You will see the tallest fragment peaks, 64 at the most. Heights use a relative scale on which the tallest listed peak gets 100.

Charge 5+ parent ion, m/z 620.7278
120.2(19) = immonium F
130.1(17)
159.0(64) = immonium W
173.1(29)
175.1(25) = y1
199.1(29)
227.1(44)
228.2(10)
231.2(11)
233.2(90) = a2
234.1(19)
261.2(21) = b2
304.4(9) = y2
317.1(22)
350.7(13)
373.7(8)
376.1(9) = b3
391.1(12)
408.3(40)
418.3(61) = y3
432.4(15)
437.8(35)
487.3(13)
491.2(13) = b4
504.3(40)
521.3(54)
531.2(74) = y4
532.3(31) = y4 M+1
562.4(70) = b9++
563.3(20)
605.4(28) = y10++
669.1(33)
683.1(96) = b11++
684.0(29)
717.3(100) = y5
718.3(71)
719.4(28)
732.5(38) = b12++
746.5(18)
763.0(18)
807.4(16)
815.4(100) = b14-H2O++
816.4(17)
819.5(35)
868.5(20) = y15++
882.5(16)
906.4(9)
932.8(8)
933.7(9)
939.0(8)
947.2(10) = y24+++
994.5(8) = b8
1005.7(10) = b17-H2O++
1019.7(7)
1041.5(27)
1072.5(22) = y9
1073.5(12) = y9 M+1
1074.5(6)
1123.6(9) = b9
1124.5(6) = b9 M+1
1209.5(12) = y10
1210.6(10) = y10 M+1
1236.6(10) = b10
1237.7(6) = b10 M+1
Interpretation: FIDDPRHIEIQVLADKHGNALWLNER
Estimated confidence: confident, 99%
Modified residues: none
Precursor mass error: -0.8 ppm
Backbone bonds with an ion: 15 of 25
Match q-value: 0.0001
Protein match: Propionyl-CoA carboxylase alpha chain, mitochondrial (pcca.L, A0A1L8HH71)
Protein positions: 259-284
Protein's organism: Xenopus laevis
Neutral mass: 3098.603 Da
Order not fixed by the main ion series: F1-I2, P5-I8, L13-K16, G18-L21

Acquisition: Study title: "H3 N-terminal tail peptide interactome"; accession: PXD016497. Material from Xenopus laevis was analysed. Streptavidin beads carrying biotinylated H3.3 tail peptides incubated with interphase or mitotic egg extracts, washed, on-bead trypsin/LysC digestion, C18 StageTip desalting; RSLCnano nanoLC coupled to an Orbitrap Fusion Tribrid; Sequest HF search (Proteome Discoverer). Protease for the digest: trypsin. MS2 fragmentation method: HCD. The fragment scans are low resolution (about ±0.5 m/z).